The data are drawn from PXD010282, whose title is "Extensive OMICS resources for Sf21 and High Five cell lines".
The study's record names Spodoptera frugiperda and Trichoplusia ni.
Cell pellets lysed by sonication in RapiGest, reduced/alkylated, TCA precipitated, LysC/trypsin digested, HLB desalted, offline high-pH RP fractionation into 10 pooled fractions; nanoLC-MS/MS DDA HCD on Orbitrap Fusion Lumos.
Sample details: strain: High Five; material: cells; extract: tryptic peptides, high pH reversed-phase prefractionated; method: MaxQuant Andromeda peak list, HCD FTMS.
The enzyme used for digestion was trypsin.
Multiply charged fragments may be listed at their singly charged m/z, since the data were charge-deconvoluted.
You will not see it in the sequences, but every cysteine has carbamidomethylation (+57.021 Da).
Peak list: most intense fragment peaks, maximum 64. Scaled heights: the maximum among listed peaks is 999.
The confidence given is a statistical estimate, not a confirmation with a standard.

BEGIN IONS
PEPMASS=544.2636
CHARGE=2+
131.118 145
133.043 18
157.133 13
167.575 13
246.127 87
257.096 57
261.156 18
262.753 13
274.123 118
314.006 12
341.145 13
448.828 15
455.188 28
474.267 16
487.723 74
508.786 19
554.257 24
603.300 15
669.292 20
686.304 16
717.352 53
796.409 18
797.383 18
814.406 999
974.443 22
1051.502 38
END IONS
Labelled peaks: 133.043 C(cam) immonium, 246.127 a2, 261.156 y2, 274.123 b2, 341.145 PNE internal, 455.188 PNEN internal, 474.267 y4, 487.723 y8(2+), 554.257 PNENV internal, 717.352 y6, 797.383 y7-17, 814.406 y7, 974.443 y8
Best match: ICPNENVNK 0.99
Modified residues: only the fixed ones; Calculated monoisotopic mass: 1086.5128 Da; Intensity explained: 79%; Bond coverage: 5 of 8; Protein's organism: Trichoplusia ni